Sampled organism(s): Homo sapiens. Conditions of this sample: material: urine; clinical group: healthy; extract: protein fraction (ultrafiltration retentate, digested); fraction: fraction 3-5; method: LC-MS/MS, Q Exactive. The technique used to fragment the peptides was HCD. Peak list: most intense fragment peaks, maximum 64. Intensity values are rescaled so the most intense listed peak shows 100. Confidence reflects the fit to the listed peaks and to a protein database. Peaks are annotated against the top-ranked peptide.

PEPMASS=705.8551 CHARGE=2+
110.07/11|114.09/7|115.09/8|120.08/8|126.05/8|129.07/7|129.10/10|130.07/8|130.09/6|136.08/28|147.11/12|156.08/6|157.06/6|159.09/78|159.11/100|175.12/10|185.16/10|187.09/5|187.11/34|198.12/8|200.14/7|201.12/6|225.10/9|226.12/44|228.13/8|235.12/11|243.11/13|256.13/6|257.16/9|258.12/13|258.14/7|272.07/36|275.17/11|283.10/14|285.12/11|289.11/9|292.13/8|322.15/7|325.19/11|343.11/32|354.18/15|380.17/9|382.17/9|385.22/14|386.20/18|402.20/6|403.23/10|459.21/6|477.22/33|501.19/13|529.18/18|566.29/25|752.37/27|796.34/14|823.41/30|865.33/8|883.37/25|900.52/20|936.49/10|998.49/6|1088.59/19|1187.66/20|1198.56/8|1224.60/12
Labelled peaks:
- 147.11: y1 +K
- 275.17: y2 +Q
- 403.23: y3 +Q
- 566.29: y4 +Y
- 752.37: y5 +W
- 823.41: y6 +A
- 936.49: y7 +L
- 1224.60: y10 +SSN
- 187.11: b2 +SV
- 129.10: y1-H2O
- 130.09: y1-NH3
- 257.16: y2-H2O
- 258.14: y2-NH3
- 385.22: y3-H2O
- 386.20: y3-NH3
- 256.13: b3-H2O
- 159.11: a2
- 200.14: internal NL-CO
- 228.13: internal NL
- 258.12: internal AW
- 289.11: internal SSN
- 292.13: internal YQ
- 402.20: internal SSNL
- 136.08: imm(Y)
- 159.09: imm(W)
Peptide: SVSSNLAWYQQK, 0.99
Chemical formula: C63H95N17O20